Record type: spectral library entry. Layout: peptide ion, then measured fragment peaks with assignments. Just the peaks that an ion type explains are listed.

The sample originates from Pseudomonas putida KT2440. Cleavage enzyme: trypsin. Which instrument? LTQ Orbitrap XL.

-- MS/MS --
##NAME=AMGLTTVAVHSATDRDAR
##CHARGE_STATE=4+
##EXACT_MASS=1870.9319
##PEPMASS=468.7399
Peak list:
173.13/53 internal TV-CO | 175.09/45 a2 | 175.12/28 y1 | 201.12/4 internal TV | 203.08/16 b2
246.16/100 y2 | 260.11/9 b3 | 514.74/18 y9++ | 564.28/11 y10++ | 599.80/67 y11++
649.33/34 y12++ | 699.86/19 y13++ | 750.38/30 y14++
ID confidence: very high